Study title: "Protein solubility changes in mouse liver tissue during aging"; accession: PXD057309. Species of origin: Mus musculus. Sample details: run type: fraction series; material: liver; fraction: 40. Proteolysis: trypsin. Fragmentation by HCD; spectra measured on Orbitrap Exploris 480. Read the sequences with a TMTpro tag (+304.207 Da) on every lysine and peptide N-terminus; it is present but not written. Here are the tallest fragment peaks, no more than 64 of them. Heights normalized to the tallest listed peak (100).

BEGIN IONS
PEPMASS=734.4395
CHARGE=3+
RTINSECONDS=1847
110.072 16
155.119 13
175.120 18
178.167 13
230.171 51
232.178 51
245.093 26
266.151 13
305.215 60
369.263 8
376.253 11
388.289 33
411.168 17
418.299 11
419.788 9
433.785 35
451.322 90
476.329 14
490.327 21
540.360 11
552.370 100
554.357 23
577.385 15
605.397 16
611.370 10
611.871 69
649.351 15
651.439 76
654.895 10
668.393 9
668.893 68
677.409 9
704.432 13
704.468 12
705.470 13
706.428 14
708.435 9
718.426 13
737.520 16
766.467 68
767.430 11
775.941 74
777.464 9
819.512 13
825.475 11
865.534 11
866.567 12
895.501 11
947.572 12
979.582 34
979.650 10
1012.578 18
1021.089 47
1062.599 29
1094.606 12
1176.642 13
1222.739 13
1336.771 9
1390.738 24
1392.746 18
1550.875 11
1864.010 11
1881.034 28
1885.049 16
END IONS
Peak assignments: 552.370 is y2, 451.322 is y1, 651.439 is y3, 775.941 is b8 2+, 611.871 is b5 2+, 766.467 is y4, 668.893 is b6 2+, 305.215 is cleaved tag, 433.785 is b2 2+, 979.582 is y6, 554.357 is b4 2+, 490.327 is b3 2+, 737.520 is b1, 718.426 is b7 2+, 1222.739 is b5, 1094.606 is y7, 866.567 is b2, 1550.875 is b8, 767.430 is b8-NH3 2+, 865.534 is y5, 825.475 is b9 2+, 979.650 is b3, 1336.771 is b6, 369.263 is b1 2+
Sequence: KELQDNVDVTK
Assignment confidence: high, 99%
Modified residues: only the fixed ones
Chemical formula: C78[13C]21H168N18[15N]6O30
Theoretical neutral mass: 2200.2885 Da
Precursor error: +3.7 ppm
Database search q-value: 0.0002
Precursor neutral mass: 2200.297 Da